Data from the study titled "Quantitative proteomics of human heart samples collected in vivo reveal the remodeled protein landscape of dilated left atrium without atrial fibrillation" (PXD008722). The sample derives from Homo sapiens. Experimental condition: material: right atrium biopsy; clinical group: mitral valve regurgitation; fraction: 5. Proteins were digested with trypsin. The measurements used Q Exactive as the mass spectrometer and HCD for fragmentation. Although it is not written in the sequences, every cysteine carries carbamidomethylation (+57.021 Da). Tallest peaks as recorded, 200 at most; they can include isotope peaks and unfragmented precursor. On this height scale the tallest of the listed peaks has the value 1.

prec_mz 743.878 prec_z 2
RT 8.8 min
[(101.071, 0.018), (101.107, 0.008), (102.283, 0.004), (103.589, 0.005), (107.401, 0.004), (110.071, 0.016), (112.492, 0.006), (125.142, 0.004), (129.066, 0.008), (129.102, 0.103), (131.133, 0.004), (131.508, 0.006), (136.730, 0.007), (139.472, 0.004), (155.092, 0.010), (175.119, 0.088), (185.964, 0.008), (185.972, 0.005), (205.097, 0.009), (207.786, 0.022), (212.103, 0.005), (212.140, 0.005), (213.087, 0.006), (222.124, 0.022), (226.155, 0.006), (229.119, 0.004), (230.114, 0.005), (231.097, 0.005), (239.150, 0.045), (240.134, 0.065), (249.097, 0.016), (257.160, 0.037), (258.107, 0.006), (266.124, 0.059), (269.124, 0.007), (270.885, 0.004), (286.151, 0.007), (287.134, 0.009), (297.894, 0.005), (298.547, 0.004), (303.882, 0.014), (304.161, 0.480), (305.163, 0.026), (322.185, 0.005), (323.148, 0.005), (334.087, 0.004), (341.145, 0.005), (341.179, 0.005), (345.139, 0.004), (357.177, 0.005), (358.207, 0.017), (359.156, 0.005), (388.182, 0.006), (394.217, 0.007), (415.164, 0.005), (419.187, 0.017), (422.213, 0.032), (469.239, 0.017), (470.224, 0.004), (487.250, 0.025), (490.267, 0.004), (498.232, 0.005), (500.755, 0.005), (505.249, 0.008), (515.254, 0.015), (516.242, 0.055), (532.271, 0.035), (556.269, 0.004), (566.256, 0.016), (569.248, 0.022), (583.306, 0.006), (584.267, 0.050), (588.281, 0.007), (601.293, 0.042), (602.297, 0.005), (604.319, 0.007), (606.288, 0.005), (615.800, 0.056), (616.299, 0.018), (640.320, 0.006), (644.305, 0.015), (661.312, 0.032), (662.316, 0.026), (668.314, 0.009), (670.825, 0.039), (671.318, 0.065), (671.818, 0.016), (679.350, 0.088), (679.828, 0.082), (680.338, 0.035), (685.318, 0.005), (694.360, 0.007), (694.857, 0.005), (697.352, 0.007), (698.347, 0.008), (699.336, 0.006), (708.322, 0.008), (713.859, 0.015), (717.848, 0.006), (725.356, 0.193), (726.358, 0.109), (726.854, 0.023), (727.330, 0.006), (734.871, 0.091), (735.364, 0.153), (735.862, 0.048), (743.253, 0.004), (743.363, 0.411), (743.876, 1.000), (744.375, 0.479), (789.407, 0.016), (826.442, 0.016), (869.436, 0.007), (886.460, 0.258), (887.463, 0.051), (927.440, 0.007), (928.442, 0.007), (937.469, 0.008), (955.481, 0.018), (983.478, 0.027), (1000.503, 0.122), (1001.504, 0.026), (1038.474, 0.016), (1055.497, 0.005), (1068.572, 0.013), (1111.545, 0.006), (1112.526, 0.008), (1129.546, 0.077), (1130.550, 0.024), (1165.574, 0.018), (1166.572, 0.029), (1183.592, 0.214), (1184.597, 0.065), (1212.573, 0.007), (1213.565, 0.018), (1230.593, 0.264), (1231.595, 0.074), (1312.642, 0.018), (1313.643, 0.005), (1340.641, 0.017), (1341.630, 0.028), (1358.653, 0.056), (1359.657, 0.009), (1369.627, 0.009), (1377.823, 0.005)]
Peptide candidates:
* KQTENPKELDER - confident, 99%
PTMs: none
Calculated mass: 1485.7423 Da
Share of listed intensity explained: 75%
Cleavages seen: 11 of 11
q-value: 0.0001
Protein match: Dystrophin (DMD, P11532)
Position in protein: 1533-1544
Observed mass: 1485.741 Da
Residues the ladder does not order: none
Labelled peaks: [(743.88, "precursor++"), (304.16, "y2"), (744.38, "precursor++ 13C"), (1230.59, "y10"), (886.46, "y7"), (1183.59, "b10"), (735.36, "precursor-NH3++"), (1000.50, "y8"), (734.87, "precursor-H2O++"), (175.12, "y1"), (679.83, "y11++"), (1129.55, "y9"), (1231.60, "y10 13C"), (240.13, "b2-NH3"), (671.32, "y11-NH3++"), (1184.60, "b10 13C"), (615.80, "y10++"), (1358.65, "y11"), (887.46, "y7 13C"), (584.27, "b5-NH3"), (735.86, "precursor-NH3++ 13C"), (239.15, "b2-H2O"), (601.29, "b5"), (670.83, "y11-H2O++"), (257.16, "b2"), (680.34, "b6-H2O"), (532.27, "y4"), (661.31, "y5"), (1166.57, "b10-NH3"), (1341.63, "y11-NH3"), (983.48, "y8-NH3"), (305.16, "y2 13C"), (662.32, "y5 13C"), (1001.50, "y8 13C"), (487.25, "b4"), (1130.55, "y9 13C"), (616.30, "y10++ 13C"), (1312.64, "b11"), (1213.57, "y10-NH3"), (101.07, "imm(Q)"), (955.48, "b8"), (1165.57, "b10-H2O"), (419.19, "y3"), (358.21, "b3"), (1340.64, "y11-H2O"), (469.24, "b4-H2O"), (671.82, "y11-NH3++ 13C"), (789.41, "y6"), (826.44, "b7"), (1068.57, "b9"), (1359.66, "y11 13C"), (287.13, "y2-NH3"), (698.35, "b6"), (937.47, "b8-H2O"), (1112.53, "y9-NH3"), (101.11, "a1"), (286.15, "y2-H2O"), (1212.57, "y10-H2O"), (869.44, "y7-NH3"), (226.16, "internal PK"), (213.09, "internal TE-H2O"), (583.31, "internal PKELD"), (1111.55, "y9-H2O"), (231.10, "internal TE"), (230.11, "internal QT"), (1313.64, "b11 13C"), (602.30, "b5 13C"), (212.10, "internal NP"), (341.15, "internal ENP"), (500.76, "y8++"), (341.18, "b3-NH3"), (359.16, "internal QTE"), (556.27, "y9-H2O++"), (229.12, "internal LD"), (470.22, "b4-NH3"), (345.14, "internal TEN")]